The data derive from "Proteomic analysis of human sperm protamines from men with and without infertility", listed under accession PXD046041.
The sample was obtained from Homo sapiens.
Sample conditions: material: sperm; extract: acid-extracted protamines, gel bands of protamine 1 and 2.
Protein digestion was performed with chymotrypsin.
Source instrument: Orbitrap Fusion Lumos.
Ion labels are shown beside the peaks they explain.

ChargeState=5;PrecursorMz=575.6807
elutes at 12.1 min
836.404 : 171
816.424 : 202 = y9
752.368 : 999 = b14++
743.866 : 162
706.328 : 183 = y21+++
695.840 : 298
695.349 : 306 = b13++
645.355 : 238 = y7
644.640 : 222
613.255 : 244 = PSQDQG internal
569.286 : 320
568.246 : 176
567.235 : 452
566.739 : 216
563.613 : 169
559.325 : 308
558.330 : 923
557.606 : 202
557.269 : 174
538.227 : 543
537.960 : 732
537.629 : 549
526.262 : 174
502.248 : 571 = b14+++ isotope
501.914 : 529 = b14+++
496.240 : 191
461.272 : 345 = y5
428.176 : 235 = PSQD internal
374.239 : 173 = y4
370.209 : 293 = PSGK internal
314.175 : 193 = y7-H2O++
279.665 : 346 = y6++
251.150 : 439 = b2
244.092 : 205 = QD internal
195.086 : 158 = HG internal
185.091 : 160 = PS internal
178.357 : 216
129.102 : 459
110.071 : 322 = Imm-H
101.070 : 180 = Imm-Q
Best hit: IHHKGGQAHHGTQNPSQDQGNSPSGKGL
Reliability: 90%
Formula: C118H184N44O41 | Calculated mass: 2873.3666 Da | Error: +0.2 ppm | Matched intensity: 49% | Backbone bonds with an ion: 9 of 27 | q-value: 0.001 | Taxon: Homo sapiens | Stretches of unproven order: I1-H2, H3-Q7, A8-Q13, P15-Q19, G20-N21, G25-L28